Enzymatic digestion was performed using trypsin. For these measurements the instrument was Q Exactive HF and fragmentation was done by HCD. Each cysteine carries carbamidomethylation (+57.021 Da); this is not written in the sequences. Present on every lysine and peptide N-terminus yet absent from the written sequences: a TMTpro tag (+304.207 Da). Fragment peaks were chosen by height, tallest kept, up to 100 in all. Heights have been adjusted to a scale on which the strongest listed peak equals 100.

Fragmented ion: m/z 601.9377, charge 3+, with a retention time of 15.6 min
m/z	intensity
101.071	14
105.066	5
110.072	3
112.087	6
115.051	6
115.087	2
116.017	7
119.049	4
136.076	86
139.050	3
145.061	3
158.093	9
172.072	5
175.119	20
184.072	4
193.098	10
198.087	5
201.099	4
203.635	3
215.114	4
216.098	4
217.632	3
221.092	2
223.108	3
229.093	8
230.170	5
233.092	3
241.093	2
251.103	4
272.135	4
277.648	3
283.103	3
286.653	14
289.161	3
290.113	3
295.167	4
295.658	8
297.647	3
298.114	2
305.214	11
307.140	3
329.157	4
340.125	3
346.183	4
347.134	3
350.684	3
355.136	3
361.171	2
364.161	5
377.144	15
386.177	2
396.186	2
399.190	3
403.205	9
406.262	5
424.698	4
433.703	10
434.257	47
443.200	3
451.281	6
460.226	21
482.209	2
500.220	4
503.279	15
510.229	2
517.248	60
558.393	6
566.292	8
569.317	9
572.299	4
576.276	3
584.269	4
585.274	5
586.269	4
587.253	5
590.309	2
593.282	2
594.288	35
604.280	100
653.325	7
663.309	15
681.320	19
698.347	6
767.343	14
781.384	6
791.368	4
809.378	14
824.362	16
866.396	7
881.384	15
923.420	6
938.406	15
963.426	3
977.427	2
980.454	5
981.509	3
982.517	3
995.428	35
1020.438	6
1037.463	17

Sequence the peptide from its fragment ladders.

Since the precursor at m/z 601.9377 has charge 3+, its neutral mass is 1802.791 Da.

Series: y; read from: C-terminus; start: water plus a proton (19.018):
y1 175.119: +156.101 = R
y ion 289.161: +114.042 = perhaps N, or G + G
y ion 346.183: +57.022 = G
y ion 403.205: +57.022 = G
y ion 460.226: +57.021 = G
y ion 517.248: +57.022 = G
y ion 604.280: +87.032 = S
y ion 767.343: +163.063 = Y
y ion 824.362: +57.019 = G
y ion 881.384: +57.022 = G
y ion 938.406: +57.022 = G
y ion 995.428: +57.022 = G
MH+ exceeds the last y ion by 808.37, corresponding to an open gap

b ions in order from the N-terminus, measured from a proton (1.007):
b1 434.257: +433.250 = E with the terminal +304.21
b2 594.288: +160.031 = C(+57.02)
b3 681.320: +87.032 = S
b4 809.378: +128.058 = Q
b5 866.396: +57.018 = G
b6 923.420: +57.024 = G
b ion 1037.463: +114.043 = perhaps N, or G + G

The steps fix ECSQGGGGYSGGGG(114.042 Da)R, where a mass stands for residues that they leave open.

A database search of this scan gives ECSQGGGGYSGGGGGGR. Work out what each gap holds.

114.042 = GG (calculated 114.043)
Whole peptide: calculated 1802.793 Da, measured 1802.791.

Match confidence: very strong
Marked peaks: 604.280 is y8+; 136.076 is Imm-Y; 517.248 is y7+; 434.257 is b1+; 995.428 is y13+; 594.288 is b2+; 460.226 is y6+; 175.119 is y1+; 681.320 is b3+; 1037.463 is b8+; 824.362 is y10+; 881.384 is y11+; 663.309 is b3-H2O+; 938.406 is y12+; 767.343 is y9+; 809.378 is b4+; 101.071 is Imm-Q; 305.214 is cleaved tag; 193.098 is GY-CO internal; 403.205 is y5+; 158.093 is y1-NH3+; 566.292 is a2+; 229.093 is GGGG internal; 653.325 is a3+; 866.396 is b5+; 923.420 is b6+; 781.384 is a4+; 1020.438 is b8-NH3+; 115.051 is GG internal; 112.087 is Imm-R-NH3; 198.087 is SQ-H2O internal; 406.262 is a1+; 587.253 is y8-NH3+; 172.072 is GGG internal; 346.183 is y4+; 586.269 is y8-H2O+; 500.220 is y7-NH3+; 216.098 is SQ internal; 791.368 is b4-H2O+; 272.135 is y3-NH3+; 251.103 is YS internal; 215.114 is y2-NH3+; 329.157 is y4-NH3+; 145.061 is SG internal; 223.108 is YS-CO internal; 443.200 is y6-NH3+; 233.092 is YS-H2O internal; 289.161 is y3+; 576.276 is b2-H2O+; 386.177 is y5-NH3+; 221.092 is GY internal